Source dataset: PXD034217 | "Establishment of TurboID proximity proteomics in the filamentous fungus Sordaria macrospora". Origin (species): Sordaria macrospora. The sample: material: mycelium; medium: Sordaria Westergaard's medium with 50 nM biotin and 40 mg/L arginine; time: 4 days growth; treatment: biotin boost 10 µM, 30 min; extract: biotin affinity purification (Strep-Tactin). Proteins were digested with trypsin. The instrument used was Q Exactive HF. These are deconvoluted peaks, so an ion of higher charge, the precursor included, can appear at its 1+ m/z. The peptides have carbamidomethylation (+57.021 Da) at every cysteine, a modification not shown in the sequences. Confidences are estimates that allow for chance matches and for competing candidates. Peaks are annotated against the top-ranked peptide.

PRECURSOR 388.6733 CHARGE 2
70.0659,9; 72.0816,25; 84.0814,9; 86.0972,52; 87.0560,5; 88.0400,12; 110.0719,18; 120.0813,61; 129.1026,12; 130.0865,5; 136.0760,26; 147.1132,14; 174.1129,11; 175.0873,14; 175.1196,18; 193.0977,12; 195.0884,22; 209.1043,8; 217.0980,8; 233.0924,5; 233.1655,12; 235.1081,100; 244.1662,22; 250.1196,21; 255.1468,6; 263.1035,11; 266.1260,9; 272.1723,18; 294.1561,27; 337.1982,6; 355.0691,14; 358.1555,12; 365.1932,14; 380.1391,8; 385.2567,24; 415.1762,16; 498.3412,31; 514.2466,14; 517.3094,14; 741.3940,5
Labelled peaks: 72.0816: imm. V, 88.0400: a1, 110.0719: imm. H, 120.0813: imm. F, 235.1081: a2, 263.1035: b2, 266.1260: internal GHA, 294.1561: internal VGH, 358.1555: y3, 365.1932: internal VGHA, 415.1762: y4, 514.2466: y5
Likeliest peptide: DFVGHAM
Probability: 0.40
Measured neutral mass: 775.332 Da